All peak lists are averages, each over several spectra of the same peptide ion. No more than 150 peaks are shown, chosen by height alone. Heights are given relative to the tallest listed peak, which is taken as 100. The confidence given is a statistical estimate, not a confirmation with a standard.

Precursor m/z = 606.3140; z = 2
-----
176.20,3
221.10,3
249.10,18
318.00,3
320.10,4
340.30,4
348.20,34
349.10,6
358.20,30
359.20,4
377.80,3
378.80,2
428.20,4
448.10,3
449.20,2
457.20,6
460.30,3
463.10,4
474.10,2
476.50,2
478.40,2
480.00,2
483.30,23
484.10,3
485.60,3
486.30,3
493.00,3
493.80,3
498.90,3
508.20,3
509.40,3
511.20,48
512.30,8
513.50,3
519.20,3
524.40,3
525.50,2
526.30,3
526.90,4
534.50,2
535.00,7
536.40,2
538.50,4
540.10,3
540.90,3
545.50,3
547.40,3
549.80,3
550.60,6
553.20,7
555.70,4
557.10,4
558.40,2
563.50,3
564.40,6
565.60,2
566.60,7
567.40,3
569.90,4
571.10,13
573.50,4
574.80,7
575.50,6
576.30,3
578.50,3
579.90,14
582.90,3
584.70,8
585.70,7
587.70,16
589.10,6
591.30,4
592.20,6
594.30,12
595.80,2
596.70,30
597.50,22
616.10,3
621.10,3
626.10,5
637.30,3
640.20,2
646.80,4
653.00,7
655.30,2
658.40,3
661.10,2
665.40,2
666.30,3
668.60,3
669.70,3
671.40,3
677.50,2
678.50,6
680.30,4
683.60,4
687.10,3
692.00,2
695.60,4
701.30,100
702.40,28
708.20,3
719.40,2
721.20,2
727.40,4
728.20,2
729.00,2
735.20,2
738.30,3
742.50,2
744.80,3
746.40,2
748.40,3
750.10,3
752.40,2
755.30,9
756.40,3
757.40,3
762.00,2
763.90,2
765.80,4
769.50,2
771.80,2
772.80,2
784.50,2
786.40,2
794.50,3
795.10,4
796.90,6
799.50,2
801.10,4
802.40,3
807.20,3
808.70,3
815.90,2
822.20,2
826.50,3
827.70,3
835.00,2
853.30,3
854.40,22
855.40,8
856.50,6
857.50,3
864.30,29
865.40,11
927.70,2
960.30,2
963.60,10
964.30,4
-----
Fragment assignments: a2 (221.10), b2 (249.10), b3 (348.20), y4 (358.20), y4 M+1 (359.20), a4 (483.30), b4 (511.20), b4 M+1 (512.30), y7 (701.30), y7 M+1 (702.40), b6 (755.30), b6 M+1 (756.40), b7 (854.40), b7 M+1 (855.40), y8 (864.30), y8 M+1 (865.40), y9 (963.60)
Peptide matches:
1) E(-18.01)HVYPFVPGGK - 0.99
Mods: cyclisation to pyroglutamate on E1
Elemental formula: C59H82N14O14
Calculated monoisotopic mass: 1210.6135 Da
Bonds covered: 5 of 10
Protein match: Acetolactate synthase, mitochondrial (ilv1, P36620)
Residues: 647-657
Species: Schizosaccharomyces pombe

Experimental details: The sample was prepared from Schizosaccharomyces pombe. The spectra were recorded with CID fragmentation. Fragment masses are of low resolution, good to about 0.5 m/z.